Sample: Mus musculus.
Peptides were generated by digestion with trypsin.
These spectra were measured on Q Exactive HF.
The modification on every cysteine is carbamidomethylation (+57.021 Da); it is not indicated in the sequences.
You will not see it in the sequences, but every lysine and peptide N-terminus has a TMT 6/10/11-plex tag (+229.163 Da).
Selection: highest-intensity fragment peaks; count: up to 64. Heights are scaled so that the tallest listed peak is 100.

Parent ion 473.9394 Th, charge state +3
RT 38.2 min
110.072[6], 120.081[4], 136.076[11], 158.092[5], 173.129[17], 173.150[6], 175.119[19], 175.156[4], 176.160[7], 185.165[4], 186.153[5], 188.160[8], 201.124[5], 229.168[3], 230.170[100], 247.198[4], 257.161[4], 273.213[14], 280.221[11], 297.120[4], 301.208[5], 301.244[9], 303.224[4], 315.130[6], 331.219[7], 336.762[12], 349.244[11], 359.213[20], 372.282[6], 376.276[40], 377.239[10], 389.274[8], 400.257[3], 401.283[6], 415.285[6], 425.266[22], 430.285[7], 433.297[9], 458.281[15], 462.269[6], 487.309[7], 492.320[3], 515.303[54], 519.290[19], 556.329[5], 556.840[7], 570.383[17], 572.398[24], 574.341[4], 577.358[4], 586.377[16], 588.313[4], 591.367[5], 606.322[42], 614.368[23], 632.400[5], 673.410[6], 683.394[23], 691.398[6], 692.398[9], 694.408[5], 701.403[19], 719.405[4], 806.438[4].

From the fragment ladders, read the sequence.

With m/z 473.9394 and charge 3+, the precursor has a neutral mass of 1418.796 Da.

The y ions, taken from the C-terminus, build up from water plus a proton (19.018):
y1 175.119: +156.101 = R
y(n) 462.269: +287.150 = a gap that fits M + R (order open)
y(n) 519.290: +57.021 = G
y(n) 606.322: +87.032 = S
y(n) 719.405: +113.083 = L/I
y(n) 806.438: +87.033 = S
From the last y ion to the intact peptide (MH+): 613.37 = a gap, left open

We read the b series from the N-terminus, starting from a proton (1.007):
b1 359.213: +358.206 = E with the terminal +229.16
b2 458.281: +99.068 = V
b3 515.303: +57.022 = G
b4 614.368: +99.065 = V
b5 701.403: +87.035 = S

These steps get as far as EVGVSLSG<287.150>R, leaving the gaps open. I and L are not distinguished.

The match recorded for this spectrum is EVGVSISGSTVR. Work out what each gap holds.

The gap of 287.150 is STV, calculated 287.148.
Whole peptide: calculated 1418.793 Da, measured 1418.796.

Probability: 0.99
Marked peaks: 230.170 cleaved tag, 515.303 b3, 606.322 y6, 614.368 b4, 683.394 b5-H2O, 359.213 b1, 175.119 y1, 519.290 y5, 701.403 b5, 586.377 a4, 458.281 b2, 331.219 a1, 430.285 a2, 487.309 a3, 673.410 a5, 462.269 y4, 158.092 y1-NH3, 719.405 y7, 588.313 y6-H2O, 257.161 y2-NH3, 806.438 y8